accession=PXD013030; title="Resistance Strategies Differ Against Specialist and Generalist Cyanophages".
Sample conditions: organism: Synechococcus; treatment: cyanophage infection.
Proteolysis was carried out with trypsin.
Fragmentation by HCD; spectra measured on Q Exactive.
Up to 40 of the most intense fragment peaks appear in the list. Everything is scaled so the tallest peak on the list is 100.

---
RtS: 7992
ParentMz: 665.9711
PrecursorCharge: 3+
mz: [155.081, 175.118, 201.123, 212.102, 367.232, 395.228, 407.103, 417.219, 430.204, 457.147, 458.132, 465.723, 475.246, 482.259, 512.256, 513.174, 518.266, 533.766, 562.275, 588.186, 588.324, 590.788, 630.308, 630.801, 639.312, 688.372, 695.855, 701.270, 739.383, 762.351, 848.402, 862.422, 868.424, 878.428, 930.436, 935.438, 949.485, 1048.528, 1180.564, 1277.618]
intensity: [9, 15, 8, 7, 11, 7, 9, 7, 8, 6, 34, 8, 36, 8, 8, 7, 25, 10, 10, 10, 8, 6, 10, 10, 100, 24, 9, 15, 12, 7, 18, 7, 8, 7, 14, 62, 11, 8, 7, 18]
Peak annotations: 639.31 y12^2, 458.13 b4-NH3, 1277.62 y12, 701.27 b6-H2O, 175.12 y1, 739.38 y6, 562.28 y10^2, 630.31 y12-H2O^2, 588.19 b5-H2O, 630.80 y12-NH3^2, 533.77 y9^2, 155.08 PG internal, 695.86 y13^2, 407.10 C[Carbamidomethyl]DM internal, 512.26 y4, 868.42 y7, 1180.56 y11, 212.10 PGG internal, 457.15 b4-H2O, 590.79 y11^2
Likeliest peptide: QAC[Carbamidomethyl]DMIPGGPTENLEAHR
Match confidence: 99%
Mods: carbamidomethylation on C3
Formula: C81H130N26O29S2
Theoretical neutral mass: 1994.8938 Da
Precursor error: -1.2 ppm
Matched intensity: 52%
Cleavages seen: 9 of 17
Residues the ladder does not order: Q1-M5, P10-T11, N13-L14, E15-H17